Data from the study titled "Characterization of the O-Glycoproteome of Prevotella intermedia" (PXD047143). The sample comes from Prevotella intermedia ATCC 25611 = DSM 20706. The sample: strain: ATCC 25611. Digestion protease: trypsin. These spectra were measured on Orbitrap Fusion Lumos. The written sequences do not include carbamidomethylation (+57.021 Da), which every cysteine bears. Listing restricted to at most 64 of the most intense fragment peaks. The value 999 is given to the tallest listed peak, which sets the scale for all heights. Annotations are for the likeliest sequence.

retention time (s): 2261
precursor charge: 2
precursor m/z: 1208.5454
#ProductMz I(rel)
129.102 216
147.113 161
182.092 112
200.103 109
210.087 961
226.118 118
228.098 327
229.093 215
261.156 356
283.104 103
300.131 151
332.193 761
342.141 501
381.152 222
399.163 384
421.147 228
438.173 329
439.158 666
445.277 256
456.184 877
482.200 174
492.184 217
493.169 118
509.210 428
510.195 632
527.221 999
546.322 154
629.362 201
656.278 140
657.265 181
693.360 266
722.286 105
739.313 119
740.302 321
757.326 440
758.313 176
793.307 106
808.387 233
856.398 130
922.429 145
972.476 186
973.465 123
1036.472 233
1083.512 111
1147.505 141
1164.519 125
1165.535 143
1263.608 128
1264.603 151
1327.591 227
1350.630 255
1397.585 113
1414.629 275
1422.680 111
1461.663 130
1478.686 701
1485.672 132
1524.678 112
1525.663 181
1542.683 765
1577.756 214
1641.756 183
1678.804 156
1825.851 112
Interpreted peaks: [(129.10, "y1-18"), (147.11, "y1"), (200.10, "a2"), (210.09, "b2-18"), (228.10, "b2"), (229.09, "NN internal"), (261.16, "y2"), (300.13, "ANGG internal"), (332.19, "y3"), (342.14, "b3"), (381.15, "b4-18"), (399.16, "b4"), (438.17, "b5-18"), (439.16, "b5-17"), (445.28, "y4"), (456.18, "b5"), (509.21, "b6-18"), (510.20, "b6-17"), (527.22, "b6"), (546.32, "y5"), (629.36, "y6-64"), (656.28, "b7-18"), (657.27, "b7-17"), (693.36, "y6"), (757.33, "b8-18"), (758.31, "b8-17"), (808.39, "y7"), (856.40, "b9-18"), (922.43, "y8"), (972.48, "y9-64"), (1036.47, "y9"), (1147.51, "y10-17"), (1327.59, "y11"), (1350.63, "y12-64"), (1414.63, "y12"), (1478.69, "y14-64"), (1485.67, "y13"), (1524.68, "y14-18"), (1525.66, "y14-17"), (1542.68, "y14"), (1577.76, "y15-64"), (1641.76, "y15"), (1678.80, "y16-64")]
Candidates: {"(+42.01)-NANGGAFTVGASYQNNDM(+15.99)TIANK": 0.55}